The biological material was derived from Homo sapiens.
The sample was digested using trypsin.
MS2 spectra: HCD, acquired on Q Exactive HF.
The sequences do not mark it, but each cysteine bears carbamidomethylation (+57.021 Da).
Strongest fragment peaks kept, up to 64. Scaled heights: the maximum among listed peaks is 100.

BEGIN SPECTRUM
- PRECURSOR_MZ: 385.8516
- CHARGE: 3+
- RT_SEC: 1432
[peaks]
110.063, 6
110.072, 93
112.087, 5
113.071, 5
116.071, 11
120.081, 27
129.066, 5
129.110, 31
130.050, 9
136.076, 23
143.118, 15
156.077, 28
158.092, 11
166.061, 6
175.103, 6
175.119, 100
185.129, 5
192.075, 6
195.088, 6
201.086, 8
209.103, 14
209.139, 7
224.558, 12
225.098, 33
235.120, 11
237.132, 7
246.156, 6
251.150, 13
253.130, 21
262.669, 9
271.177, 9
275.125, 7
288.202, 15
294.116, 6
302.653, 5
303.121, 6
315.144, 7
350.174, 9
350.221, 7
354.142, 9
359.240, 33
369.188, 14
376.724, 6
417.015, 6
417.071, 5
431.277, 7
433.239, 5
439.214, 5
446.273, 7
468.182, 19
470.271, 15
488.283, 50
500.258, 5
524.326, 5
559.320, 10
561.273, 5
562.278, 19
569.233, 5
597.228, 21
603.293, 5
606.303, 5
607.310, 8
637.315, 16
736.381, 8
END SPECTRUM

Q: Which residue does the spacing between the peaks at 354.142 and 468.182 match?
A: The gap comes to 114.040. The residue that fits is asparagine (N), residue mass 114.043.

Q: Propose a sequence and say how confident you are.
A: SHENEAEALR 99%

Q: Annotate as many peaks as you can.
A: 175.12 y1+; 288.20 y2+; 359.24 y3+; 488.28 y4+; 559.32 y5+; 225.10 b2+; 354.14 b3+; 468.18 b4+; 597.23 b5+; 158.09 y1-NH3+; 271.18 y2-NH3+; 470.27 y4-H2O+; 569.23 a5+; 185.13 internal-AL; 201.09 internal-EA; 110.07 imm. H; 112.09 imm. R-NH3

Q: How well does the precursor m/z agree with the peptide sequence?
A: Taking 385.8511 as the calculated m/z, the error equals +1.2 ppm.